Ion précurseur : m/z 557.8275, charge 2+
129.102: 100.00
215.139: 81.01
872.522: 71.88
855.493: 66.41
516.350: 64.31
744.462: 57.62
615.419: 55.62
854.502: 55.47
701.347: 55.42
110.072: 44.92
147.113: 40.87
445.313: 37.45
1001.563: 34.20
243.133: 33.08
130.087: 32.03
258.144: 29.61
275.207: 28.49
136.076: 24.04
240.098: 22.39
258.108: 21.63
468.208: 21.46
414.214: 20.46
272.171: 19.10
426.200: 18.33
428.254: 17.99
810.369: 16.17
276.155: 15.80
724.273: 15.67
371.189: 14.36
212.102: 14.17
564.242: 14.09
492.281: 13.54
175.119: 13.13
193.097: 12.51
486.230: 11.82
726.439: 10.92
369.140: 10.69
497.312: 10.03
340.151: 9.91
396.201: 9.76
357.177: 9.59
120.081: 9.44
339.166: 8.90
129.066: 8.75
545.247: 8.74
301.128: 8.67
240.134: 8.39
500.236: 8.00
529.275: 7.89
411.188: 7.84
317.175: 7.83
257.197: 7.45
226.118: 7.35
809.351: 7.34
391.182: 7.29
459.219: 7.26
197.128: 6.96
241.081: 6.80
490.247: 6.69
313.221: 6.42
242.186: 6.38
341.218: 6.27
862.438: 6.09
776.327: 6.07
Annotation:
129.102 → y1-H2O
215.139 → a2
872.522 → y8
855.493 → y8-NH3
516.350 → y5
744.462 → y7
615.419 → y6
854.502 → y8-H2O
147.113 → y1
445.313 → y4
1001.563 → y9
243.133 → b2
130.087 → y1-NH3
275.207 → y2
240.098 → int. EQ-H2O
258.108 → int. EQ
428.254 → y8-NH3++
371.189 → b3
492.281 → y9-H2O++
357.177 → int. QEV
339.166 → int. QEV-H2O
129.066 → int. AG
500.236 → b4
257.197 → y2-H2O
242.186 → int. LK
341.218 → int. VAGL
Proposed peptides:
  LEQEVAGLKK (99%)
Modifications: none
Chemical formula: C49H87N13O16
Error: +1.0 ppm
Intensity explained: 63%
Backbone bonds with an ion: 8 of 9
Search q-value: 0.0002
Species: Apis mellifera

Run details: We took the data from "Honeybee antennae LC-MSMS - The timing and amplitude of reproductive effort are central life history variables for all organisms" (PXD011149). The sample is from Apis mellifera. Proteins were proteolysed with trypsin. The mass spectrometer used for acquisition was Q Exactive.